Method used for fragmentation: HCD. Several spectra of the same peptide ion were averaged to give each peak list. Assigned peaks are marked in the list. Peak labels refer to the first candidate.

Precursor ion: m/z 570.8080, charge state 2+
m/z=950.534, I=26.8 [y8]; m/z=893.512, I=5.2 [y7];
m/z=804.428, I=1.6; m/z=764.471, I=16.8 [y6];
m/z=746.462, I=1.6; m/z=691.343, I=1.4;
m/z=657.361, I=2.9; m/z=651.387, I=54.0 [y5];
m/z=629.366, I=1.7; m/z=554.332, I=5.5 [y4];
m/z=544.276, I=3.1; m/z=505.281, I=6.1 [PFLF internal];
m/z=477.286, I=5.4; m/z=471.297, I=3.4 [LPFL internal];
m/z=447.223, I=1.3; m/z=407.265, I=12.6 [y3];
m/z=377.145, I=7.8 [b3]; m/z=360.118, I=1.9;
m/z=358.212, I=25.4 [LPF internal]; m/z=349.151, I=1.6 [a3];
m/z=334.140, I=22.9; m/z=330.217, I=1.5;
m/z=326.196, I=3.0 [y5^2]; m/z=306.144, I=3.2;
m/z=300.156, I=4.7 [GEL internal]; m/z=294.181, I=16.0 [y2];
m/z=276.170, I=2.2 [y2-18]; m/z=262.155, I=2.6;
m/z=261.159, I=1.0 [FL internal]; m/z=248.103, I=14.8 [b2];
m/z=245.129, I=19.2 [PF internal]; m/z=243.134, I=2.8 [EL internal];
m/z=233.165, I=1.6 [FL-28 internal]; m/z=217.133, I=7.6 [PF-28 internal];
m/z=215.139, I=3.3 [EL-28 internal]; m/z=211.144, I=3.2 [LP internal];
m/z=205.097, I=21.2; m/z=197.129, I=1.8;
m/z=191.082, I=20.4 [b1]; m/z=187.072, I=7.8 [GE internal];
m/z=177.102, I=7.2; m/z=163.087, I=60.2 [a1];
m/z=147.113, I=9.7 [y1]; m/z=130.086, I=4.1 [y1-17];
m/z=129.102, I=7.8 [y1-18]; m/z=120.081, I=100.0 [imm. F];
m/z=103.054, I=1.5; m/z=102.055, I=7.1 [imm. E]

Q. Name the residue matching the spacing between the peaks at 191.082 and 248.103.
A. Observed 57.021, residue mass 57.021, matched to glycine (G).

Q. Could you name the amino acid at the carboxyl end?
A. K, lysine.

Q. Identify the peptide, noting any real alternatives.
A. (+43.01)-FGELPFLFK
Probability: 99%

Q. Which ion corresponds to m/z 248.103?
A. The ion at m/z 248.103 is b2, corresponding to the first 2 residues (FG), charge 1+.

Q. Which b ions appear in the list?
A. b1, b2 and b3.

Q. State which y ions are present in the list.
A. y1, y2, y3, y4, y5, y6, y7 and y8.

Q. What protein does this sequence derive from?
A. Mannose-6-phosphate isomerase (manA, P00946), residues 78 to 86.